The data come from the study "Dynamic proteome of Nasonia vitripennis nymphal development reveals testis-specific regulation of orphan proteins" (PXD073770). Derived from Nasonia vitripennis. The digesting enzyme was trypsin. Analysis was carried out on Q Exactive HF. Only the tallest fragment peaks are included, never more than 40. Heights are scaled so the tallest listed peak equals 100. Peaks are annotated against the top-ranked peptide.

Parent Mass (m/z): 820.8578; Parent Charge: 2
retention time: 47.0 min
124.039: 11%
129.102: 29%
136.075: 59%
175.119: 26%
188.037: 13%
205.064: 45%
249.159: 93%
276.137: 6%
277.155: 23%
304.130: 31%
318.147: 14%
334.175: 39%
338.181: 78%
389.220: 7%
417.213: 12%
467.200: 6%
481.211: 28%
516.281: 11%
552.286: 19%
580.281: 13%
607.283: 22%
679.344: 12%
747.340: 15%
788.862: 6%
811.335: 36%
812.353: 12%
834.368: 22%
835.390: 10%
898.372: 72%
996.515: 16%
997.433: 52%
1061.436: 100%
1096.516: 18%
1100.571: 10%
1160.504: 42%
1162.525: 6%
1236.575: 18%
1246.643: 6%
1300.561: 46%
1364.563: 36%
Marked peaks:
  175.119 y1 +R
  338.181 y2 +Y
  607.283 y5 +GPD
  811.335 y7 +GM[+15.9949]
  898.372 y8 +S
  1061.436 y9 +Y
  1160.504 y10 +V
  1364.563 y12 +GM[+15.9949]
  277.155 b2 +YI
  334.175 b3 +G
  481.211 b4 +M[+15.9949]
  580.281 b5 +V
  747.340 y7-CH4SO
  834.368 y8-CH4SO
  997.433 y9-CH4SO
  1300.561 y12-CH4SO
  417.213 b4-CH4SO
  516.281 b5-CH4SO
  679.344 b6-CH4SO
  249.159 a2
  552.286 a5
  788.862 precursor-CH4SO++
  205.064 int GM[+15.9949]
  304.130 int GM[+15.9949]V
  318.147 int IGM[+15.9949]
  136.075 imm Y
Putative IDs:
1) YIGM[+15.9949]VYSGM[+15.9949]GPDYR (prob. 99%)
PTMs: oxidation on M4 and oxidation on M9 | Share of listed intensity explained: 85% | Backbone bonds with an ion: 9 of 13 | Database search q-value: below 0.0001 | Taxon: Nasonia vitripennis | Observed mass: 1639.701 Da | Order not fixed by the main ion series: Y1-I2, G8-M9, G10-D12